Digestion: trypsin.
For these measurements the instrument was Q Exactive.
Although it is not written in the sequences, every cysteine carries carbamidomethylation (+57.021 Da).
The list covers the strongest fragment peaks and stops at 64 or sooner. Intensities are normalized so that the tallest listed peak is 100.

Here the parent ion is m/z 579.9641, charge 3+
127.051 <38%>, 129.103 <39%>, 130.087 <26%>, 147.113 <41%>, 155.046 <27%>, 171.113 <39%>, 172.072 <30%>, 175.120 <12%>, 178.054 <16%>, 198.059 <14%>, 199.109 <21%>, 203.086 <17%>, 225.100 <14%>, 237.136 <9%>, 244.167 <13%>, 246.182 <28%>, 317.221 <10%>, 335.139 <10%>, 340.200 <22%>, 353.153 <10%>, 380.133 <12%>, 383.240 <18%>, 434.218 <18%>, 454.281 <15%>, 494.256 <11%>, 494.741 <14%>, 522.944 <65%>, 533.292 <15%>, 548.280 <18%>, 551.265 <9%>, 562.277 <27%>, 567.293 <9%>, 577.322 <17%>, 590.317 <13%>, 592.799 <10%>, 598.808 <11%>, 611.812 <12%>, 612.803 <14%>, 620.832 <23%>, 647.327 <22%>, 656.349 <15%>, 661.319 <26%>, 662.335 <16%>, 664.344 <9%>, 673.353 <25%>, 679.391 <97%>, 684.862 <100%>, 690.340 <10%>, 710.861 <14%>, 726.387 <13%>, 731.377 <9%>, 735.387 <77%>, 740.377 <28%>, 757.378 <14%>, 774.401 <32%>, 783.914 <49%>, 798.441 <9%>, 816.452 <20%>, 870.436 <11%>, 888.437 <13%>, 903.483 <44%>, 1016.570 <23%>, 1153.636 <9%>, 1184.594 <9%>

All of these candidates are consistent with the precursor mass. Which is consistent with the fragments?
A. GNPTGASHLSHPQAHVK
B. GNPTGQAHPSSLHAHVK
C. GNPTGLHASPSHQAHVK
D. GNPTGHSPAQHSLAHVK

A, peptide GNPTGASHLSHPQAHVK.

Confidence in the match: very high, 99%
Assigned peaks:
y1-H2O	129.103
y1-NH3	130.087
y1	147.113
b2-NH3	155.046
PT-CO internal	171.113
b2	172.072
PT internal	199.109
SH internal	225.100
HV internal	237.136
y2	246.182
y6++	340.200
b8-NH3++	353.153
y3	383.240
HPQA internal	434.218
y4	454.281
y15+++	522.944
y10++	577.322
y11++	620.832
y12++	656.349
y6	679.391
y13++	684.862
y14-H2O++	726.387
y14++	735.387
y15++	783.914
y7	816.452
y8	903.483
y9	1016.570
y10	1153.636